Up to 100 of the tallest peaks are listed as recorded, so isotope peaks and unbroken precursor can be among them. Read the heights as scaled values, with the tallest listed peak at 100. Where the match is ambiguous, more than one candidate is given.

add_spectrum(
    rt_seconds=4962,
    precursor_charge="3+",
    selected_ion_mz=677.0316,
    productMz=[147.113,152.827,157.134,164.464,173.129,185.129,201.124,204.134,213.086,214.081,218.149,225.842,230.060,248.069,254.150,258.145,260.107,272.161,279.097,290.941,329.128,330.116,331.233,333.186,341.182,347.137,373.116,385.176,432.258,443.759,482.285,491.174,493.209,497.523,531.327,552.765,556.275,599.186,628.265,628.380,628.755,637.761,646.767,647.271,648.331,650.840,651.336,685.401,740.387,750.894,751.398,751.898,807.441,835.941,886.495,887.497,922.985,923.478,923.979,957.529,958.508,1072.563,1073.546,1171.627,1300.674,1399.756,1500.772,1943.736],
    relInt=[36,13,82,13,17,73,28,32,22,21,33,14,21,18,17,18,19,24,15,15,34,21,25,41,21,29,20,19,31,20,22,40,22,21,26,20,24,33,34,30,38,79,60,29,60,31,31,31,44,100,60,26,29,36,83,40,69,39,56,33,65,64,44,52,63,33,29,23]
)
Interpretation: IASSGLTVEVDAPKSQDLAK (99%)
Modified residues: none; Elemental formula: C87H149N23O32; Monoisotopic mass: 2028.0739 Da; Precursor mass error: -0.5 ppm; Explained intensity: 56%; Bonds covered: 15 of 19; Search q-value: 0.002; Protein's organism: Homo sapiens; Neutral mass: 2028.073 Da; Residues the ladder does not order: P13-D17
Fragment ions: 147.113 y1 | 157.134 a2 | 185.129 b2 | 201.124 y2-NH3 | 218.149 y2 | 254.150 b3-H2O | 258.145 int SGL | 272.161 b3 | 331.233 y3 | 341.182 b4-H2O | 443.759 y8²⁺ | 556.275 int PKSQD | 650.840 y12²⁺ | 651.336 y12²⁺ isotope | 750.894 y14²⁺ | 751.398 y14²⁺ isotope | 751.898 y14²⁺ 2nd isotope | 807.441 y15²⁺ | 835.941 y16²⁺ | 886.495 y8 | 887.497 y8 isotope | 922.985 y18²⁺ | 923.478 y18²⁺ isotope | 923.979 y18²⁺ 2nd isotope | 957.529 b10 | 958.508 y19²⁺ | 1072.563 b11 | 1171.627 y11 | 1300.674 y12 | 1399.756 y13 | 1500.772 y14

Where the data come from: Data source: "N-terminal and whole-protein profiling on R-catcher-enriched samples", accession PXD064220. In terms of species, the sample is from Homo sapiens. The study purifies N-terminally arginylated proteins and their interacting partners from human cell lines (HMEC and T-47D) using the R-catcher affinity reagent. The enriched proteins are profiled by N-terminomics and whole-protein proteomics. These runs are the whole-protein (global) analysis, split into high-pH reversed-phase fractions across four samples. The sample: material: cell line lysate, R-catcher-enriched proteins; treatment: R-catcher pull-down (N-terminal arginylation binder); extract: whole-protein tryptic digest, high-pH RPLC fractionated; fraction: high-pH fraction 01. Proteolysis was carried out with trypsin. How were the spectra acquired? On Q Exactive, using HCD.